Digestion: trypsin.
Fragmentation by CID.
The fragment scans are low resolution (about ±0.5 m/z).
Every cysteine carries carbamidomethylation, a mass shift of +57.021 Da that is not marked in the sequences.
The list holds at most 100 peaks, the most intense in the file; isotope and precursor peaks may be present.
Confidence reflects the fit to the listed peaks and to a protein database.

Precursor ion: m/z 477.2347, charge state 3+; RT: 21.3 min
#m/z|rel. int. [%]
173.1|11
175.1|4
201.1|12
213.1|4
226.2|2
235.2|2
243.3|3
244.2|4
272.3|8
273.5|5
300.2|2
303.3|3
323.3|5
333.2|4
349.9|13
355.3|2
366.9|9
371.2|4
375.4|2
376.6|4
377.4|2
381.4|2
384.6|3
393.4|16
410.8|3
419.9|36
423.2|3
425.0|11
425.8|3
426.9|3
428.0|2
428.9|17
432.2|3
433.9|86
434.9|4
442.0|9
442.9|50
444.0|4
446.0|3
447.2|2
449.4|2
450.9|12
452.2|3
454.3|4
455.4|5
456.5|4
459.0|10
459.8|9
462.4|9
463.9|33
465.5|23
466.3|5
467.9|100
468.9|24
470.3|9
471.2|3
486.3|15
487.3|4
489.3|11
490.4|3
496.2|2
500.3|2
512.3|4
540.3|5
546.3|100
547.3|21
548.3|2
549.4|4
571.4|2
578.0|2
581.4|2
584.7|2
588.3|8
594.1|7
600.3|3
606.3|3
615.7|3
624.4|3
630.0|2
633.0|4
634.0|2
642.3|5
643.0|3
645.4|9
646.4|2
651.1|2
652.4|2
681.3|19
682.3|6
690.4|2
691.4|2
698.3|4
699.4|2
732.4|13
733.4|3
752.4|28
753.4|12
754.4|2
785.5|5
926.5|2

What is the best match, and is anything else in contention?
DKGGQPDSVGGVGEK (very high, 99%)

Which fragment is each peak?
ion	m/z
y3	333.2
y5	489.3
y6	546.3
y7	645.4
y8	732.4
y8 2+	366.9
b2	244.2
b5	486.3
b7	698.3
b7 2+	349.9
b8	785.5
b8 2+	393.4
b9 2+	442.9
b14 2+	642.3
y10-H2O 2+	463.9
b7-NH3	681.3
b9-H2O 2+	433.9
b10-H2O 2+	462.4
b5 M+1	487.3
y5 M+1	490.4
y6 M+1	547.3
y7 M+1	646.4
b7-NH3 M+1	682.3
b7 M+1	699.4
y8 M+1	733.4

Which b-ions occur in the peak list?
b2, b5, b7, b8, b9 and b14.